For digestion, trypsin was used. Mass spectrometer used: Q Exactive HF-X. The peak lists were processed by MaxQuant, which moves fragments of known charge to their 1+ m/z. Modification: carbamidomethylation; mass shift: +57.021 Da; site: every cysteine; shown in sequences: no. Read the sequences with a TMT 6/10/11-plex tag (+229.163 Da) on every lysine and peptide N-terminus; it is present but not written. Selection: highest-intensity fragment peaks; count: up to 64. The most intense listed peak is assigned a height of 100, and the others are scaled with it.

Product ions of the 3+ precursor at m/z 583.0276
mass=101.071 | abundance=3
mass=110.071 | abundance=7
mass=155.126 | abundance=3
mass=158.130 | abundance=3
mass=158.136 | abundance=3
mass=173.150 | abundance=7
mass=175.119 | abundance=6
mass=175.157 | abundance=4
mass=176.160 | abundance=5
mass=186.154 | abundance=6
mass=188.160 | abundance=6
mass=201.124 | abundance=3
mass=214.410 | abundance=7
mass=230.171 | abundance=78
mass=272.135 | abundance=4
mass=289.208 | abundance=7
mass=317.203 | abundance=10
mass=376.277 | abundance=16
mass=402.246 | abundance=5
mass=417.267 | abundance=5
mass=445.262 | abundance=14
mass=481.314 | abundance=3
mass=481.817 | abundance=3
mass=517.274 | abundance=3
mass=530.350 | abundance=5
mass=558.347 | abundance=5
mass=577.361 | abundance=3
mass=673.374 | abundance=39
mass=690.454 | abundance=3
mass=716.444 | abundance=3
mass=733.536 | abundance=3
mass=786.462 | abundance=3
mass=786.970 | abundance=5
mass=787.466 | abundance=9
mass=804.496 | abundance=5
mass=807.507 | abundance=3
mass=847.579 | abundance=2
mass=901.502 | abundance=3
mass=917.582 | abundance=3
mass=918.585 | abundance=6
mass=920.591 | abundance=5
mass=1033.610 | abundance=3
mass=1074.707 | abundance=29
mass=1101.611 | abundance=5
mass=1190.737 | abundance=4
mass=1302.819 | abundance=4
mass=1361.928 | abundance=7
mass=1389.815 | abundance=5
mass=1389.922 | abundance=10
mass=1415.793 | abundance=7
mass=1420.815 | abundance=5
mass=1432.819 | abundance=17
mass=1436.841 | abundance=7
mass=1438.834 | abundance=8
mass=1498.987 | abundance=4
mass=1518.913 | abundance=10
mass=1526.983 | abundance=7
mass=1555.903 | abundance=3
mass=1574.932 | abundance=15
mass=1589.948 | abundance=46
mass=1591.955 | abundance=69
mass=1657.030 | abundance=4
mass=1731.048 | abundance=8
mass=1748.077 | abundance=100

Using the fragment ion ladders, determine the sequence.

The precursor m/z of 583.0276 at charge 3+ translates to a neutral mass of 1746.061 Da.

In the y series, reading runs from the C-terminus and begins at water plus a proton (19.018):
y1 376.277: +357.259 = K(+229.16)
y2 733.536: +357.259 = K(+229.16)
y3 847.579: +114.043 = N
y5 1074.707: +227.128 = maybe A + R, or L/I + N, or Q + V; order not shown
y7 1302.819: +228.112 = maybe D + L/I, or E + V, or M + P; order not shown
The last y ion falls 444.25 short of MH+, which corresponds to maybe N + T, or Q + S, after taking off the terminal +229.16; order not shown

b ladder (N-terminus first), start = proton (1.007):
b1 317.203: +316.196 = S with the terminal +229.16
b2 445.262: +128.059 = Q
b3 558.347: +113.085 = L/I
b4 673.374: +115.027 = D
b5 786.462: +113.088 = L/I

Joining the ladders at b 786.462 and y 847.579: 114.03 = N

Calculated mass 1746.061 Da; matched peptide SQLDINNKK. The masses do not tell L from I, so that choice is not read from the ladders.

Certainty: secure
Fragment matches:
376.277	y1
733.536	y2
847.579	y3
481.314	y4²⁺
1074.707	y5
1302.819	y7
317.203	b1
445.262	b2
558.347	b3
673.374	b4
786.462	b5
289.208	a1
417.267	a2
530.350	a3
101.071	immonium Q
230.171	intact tag
481.817	y4²⁺ isotope